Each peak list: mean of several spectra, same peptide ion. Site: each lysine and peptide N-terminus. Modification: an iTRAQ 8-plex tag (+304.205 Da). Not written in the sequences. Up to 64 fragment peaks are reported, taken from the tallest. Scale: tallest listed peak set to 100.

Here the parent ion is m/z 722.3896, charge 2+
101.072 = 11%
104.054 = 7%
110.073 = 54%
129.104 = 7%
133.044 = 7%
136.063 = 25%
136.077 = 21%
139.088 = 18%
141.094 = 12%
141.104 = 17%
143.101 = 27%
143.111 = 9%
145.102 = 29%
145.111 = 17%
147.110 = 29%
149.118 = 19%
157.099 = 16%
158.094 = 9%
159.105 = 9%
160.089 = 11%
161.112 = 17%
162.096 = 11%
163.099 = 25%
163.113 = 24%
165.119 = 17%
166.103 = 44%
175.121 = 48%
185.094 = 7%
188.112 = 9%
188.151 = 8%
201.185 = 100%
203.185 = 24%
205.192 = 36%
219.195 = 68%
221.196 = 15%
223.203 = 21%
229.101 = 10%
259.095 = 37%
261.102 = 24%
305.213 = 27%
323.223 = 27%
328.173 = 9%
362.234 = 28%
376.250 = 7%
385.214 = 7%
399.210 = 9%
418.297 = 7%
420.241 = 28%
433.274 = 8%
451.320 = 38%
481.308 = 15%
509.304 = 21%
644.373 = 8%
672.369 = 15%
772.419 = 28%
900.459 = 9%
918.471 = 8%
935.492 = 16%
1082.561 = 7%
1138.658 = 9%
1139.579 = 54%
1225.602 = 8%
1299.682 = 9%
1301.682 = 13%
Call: GFYPMVAAQR
Match probability: 99%
Modified residues: only the fixed ones | Elemental formula: C59[13C]7H102N17[15N]O16S | Cleavages seen: 5 of 9
Fragment ions: 175.121 -> y1 | 772.419 -> y7 | 935.492 -> y8 | 1082.561 -> y9 | 362.234 -> b1 | 509.304 -> b2 | 672.369 -> b3 | 900.459 -> b5 | 158.094 -> y1-NH3 | 918.471 -> y8-NH3 | 481.308 -> a2 | 644.373 -> a3 | 101.072 -> immonium Q | 104.054 -> immonium M | 136.077 -> immonium Y | 305.213 -> intact tag

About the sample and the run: Origin (species): Escherichia coli. Note that fragmentation was by HCD.